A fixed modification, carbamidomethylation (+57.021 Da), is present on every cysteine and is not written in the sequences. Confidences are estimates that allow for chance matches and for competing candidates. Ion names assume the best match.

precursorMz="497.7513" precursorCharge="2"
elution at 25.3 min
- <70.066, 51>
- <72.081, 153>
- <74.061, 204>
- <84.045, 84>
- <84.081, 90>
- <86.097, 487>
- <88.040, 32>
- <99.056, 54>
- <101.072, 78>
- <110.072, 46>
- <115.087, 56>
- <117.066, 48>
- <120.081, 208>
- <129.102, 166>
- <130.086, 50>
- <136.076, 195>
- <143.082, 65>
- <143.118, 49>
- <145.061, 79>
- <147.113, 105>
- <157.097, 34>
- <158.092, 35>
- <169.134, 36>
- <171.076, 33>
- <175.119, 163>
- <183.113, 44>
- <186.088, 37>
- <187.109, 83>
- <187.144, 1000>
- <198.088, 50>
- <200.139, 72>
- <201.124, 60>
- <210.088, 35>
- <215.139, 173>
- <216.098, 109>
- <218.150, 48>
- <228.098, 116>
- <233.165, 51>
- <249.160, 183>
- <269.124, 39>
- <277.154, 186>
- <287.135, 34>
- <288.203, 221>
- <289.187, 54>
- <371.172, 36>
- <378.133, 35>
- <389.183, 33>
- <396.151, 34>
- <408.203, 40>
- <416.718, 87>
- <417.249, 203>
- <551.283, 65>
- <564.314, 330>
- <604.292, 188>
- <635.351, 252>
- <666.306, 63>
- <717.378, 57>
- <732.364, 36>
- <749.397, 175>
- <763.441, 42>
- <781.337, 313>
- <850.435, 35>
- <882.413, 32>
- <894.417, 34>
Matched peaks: imm T 74.061, imm E-H2O 84.045, imm L/I 86.097, a2 117.066, imm F 120.081, b2 145.061, y1-NH3 158.092, y1 175.119, b3-H2O 228.098, internal TNA-H2O 269.124, internal TNA 287.135, y2 288.203, y7-H2O 2+ 416.718, y3 417.249, y4 564.314, y5 635.351, y6-NH3 732.364, y6 749.397, y7 850.435
Sequence: GSTNAFELR
P(correct): 99%
Lower-ranked matches: none found
Modifications: none
Elemental formula: C42H67N13O15
Monoisotopic mass: 993.4880 Da
Matched intensity: 39%
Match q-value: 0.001
Observed mass: 993.488 Da

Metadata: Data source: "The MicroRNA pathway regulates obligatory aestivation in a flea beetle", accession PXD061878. This sample is of Psylliodes chrysocephalus origin. Sample conditions: material: whole body, adult females (pool of 4). Proteins were proteolysed with trypsin. The mass spectrometer used was Q Exactive, with HCD as the fragmentation method.